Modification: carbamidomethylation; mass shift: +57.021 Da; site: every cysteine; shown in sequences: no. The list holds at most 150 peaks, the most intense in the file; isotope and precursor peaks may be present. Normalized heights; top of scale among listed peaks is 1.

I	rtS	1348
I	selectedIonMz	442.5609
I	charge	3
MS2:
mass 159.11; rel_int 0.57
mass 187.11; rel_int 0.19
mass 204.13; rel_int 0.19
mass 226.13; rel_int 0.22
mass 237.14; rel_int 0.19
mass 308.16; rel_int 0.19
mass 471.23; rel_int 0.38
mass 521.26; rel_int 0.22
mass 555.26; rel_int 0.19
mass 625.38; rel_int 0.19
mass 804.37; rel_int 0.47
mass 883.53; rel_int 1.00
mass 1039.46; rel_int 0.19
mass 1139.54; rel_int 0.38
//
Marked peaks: y3++ = 159.11, b2 = 187.11, y2 = 204.13, y8 = 804.37
Top hit: SVVVHAGEDDLGK (prob. 90%)
Mods: none; Elemental formula: C56H92N16O21; Monoisotopic mass: 1324.6623 Da; Mass error: -1.1 ppm; Matched intensity: 31%; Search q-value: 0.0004; Source protein: Extracellular superoxide dismutase [Cu-Zn] (Sod3, O09164); Position in protein: 191-203; Measured neutral mass: 1324.661 Da; Stretches of unproven order: S1-V2, V3-H5, A6-D10, G12-K13

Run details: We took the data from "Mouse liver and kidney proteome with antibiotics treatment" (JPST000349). Sample: Mus musculus. Recorded for this sample: material: kidney. Peptides were produced with trypsin as the protease. Instrument = TripleTOF 5600.